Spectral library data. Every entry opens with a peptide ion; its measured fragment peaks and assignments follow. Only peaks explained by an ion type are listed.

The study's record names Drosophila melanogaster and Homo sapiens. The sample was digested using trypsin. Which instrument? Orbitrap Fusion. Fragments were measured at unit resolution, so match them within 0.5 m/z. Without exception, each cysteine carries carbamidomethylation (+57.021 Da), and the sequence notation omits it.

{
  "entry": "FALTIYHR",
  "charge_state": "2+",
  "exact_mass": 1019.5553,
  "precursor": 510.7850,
  "productMz": [136.14, 157.11, 175.14, 191.16, 219.15, 295.17, 312.16, 332.18, 345.20, 392.83, 401.85, 415.19, 428.33, 437.32, 475.19, 476.21, 588.25, 589.23, 689.28, 690.23, 802.32, 803.29, 873.32, 874.32],
  "rel": [8, 8, 31, 61, 67, 7, 19, 8, 11, 8, 18, 11, 8, 9, 53, 12, 55, 14, 100, 35, 67, 28, 23, 11],
  "assignment": ["imm. Y", "y1-H2O", "y1", "a2", "b2", "y2-NH3", "y2", "b3", "y5^2", "y6-H2O^2", "y6^2", "b4-H2O", "y7-H2O^2", "y7^2", "y3", "y3 M+1", "y4", "y4 M+1", "y5", "y5 M+1", "y6", "y6 M+1", "y7", "y7 M+1"]
}
Assignment confidence: very strong

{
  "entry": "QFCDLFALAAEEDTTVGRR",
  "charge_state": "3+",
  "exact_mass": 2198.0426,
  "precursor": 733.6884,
  "productMz": [120.10, 175.10, 248.09, 276.09, 345.15, 534.05, 602.91, 659.40, 694.87, 727.88, 768.47, 804.42, 825.43, 882.49, 962.56, 1036.36],
  "rel": [13, 10, 12, 10, 12, 16, 13, 19, 41, 100, 55, 14, 23, 34, 43, 8],
  "assignment": ["imm. F", "y1", "a2", "b2", "y6^2", "b9^2 or b4-NH3", "y11^2", "y12^2", "y13^2", "prec-H2O^3", "y14^2", "y7", "y15^2", "y16^2 or b7", "y17^2", "y18^2"]
}
Assignment confidence: very strong